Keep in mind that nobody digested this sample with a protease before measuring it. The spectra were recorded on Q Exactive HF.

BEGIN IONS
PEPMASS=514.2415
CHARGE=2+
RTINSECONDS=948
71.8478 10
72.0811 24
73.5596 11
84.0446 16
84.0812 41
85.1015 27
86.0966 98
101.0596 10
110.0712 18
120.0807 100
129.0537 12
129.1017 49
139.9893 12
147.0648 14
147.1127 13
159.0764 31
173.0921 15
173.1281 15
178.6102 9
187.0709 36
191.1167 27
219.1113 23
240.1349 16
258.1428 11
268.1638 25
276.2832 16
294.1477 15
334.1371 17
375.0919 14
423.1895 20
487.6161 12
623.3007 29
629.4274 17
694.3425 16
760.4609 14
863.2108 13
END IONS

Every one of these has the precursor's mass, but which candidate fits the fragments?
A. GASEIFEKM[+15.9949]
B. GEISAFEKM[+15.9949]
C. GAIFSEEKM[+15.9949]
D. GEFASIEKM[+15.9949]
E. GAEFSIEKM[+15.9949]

Option: D; peptide: GEFASIEKM[+15.9949].

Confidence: secure
Ion assignments: y2 at 294.1477, y3 at 423.1895, y5 at 623.3007, y6 at 694.3425, b2 at 187.0709, b3 at 334.1371, a2 at 159.0764, int FA-28 at 191.1167, int FA at 219.1113, int EK-18 at 240.1349, int EK at 258.1428, Imm-E-18 at 84.0446, Imm-K-17 at 84.0812, Imm-L/I at 86.0966, Imm-F at 120.0807